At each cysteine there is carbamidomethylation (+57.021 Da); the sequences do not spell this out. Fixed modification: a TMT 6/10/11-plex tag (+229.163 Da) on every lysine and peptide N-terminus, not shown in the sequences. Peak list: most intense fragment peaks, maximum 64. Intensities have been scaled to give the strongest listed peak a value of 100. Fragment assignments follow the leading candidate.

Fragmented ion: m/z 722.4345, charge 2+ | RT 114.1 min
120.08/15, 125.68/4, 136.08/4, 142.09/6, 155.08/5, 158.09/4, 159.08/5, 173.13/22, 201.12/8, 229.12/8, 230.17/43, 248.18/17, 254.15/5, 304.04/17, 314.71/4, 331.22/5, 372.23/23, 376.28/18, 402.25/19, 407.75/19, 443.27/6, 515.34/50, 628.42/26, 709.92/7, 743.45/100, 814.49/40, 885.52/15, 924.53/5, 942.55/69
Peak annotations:
- 331.22: b1
- 402.25: b2
- 515.34: b3
- 628.42: b4
- 743.45: b5
- 814.49: b6
- 885.52: b7
- 942.55: b8
- 924.53: b8-H2O
- 159.08: internal AS
- 173.13: internal SL-CO
- 201.12: internal SL
- 229.12: internal LD
- 230.17: whole tag
Possible peptides:
* TALLDAAGVASLL | 99%
Modified residues: only the fixed ones; Chemical formula: C62[13C]4H115N14[15N]O20; Calculated monoisotopic mass: 1442.8547 Da; Matched intensity: 73%; Backbone bonds with an ion: 8 of 12; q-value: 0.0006; Protein: 60 kDa heat shock protein, mitochondrial (Hspd1, P63038); Position in protein: 527-539; Precursor neutral mass: 1442.854 Da; Termini: one end was not made by the enzyme

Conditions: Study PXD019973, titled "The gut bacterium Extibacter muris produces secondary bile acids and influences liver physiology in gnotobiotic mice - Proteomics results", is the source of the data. organism=Mus musculus. Sample conditions: material: liver. The digest was prepared with trypsin. The spectra were recorded on Q Exactive HF.